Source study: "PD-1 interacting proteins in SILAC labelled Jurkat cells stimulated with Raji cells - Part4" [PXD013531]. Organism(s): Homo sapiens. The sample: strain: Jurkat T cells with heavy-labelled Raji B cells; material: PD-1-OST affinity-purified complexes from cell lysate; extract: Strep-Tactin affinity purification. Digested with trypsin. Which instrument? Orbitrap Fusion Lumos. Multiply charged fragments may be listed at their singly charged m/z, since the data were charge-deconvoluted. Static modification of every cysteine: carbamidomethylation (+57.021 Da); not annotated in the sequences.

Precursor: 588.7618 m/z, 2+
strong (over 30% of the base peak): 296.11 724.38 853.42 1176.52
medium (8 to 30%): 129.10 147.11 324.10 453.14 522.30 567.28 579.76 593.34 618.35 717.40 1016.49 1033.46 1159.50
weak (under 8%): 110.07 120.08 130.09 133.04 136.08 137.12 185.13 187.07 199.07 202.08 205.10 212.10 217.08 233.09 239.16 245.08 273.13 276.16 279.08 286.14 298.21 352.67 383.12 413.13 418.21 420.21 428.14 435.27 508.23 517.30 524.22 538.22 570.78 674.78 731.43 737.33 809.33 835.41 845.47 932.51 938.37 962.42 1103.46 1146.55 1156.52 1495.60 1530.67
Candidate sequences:
  CYEMASHLR(+10) - very high, 99%
Calculated mass: 1175.5091 Da | Matched intensity: 59% | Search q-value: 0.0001 | From protein: Profilin-1 (PFN1, P07737)
Peaks accounted for: 110.07 [imm. H], 133.04 [a1], 136.08 [imm. Y], 185.13 [y1], 296.11 [a2], 298.21 [y2], 324.10 [b2], 418.21 [y7-H2O++], 435.27 [y3], 453.14 [b3], 522.30 [y4], 579.76 [prec-H2O++], 593.34 [y5], 724.38 [y6], 835.41 [y7-H2O], 853.42 [y7], 1016.49 [y8], 1176.52 [prec]